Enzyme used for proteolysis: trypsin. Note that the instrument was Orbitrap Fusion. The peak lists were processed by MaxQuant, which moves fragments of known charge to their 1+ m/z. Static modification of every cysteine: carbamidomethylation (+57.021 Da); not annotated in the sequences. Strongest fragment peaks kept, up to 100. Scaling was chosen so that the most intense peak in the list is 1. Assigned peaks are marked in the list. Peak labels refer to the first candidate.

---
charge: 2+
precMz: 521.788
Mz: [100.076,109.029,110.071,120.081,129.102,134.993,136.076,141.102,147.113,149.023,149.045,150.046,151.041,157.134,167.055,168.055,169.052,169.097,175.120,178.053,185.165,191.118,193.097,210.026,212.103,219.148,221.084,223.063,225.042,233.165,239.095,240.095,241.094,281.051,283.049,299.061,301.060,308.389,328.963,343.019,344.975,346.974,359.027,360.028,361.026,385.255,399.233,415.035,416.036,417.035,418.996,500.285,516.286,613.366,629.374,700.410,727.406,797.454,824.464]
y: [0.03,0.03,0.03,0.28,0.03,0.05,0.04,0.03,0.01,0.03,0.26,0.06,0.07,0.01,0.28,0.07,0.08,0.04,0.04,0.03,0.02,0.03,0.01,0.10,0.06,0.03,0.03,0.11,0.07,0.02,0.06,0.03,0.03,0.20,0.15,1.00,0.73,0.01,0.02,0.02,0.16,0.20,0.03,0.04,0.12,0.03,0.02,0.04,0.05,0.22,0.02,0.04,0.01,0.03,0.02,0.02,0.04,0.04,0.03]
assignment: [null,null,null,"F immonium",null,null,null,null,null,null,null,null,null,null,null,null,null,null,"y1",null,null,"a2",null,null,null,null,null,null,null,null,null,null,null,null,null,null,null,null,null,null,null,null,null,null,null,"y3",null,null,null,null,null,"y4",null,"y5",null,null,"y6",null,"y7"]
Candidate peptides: {"FAPNLDIPR": "90%"}
Mods: none | Molecular formula: C48H75N13O13 | Monoisotopic mass: 1041.5607 Da | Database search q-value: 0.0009 | Precursor neutral mass: 1041.561 Da | Order not shown by the fragments: F1-A2, I7-P8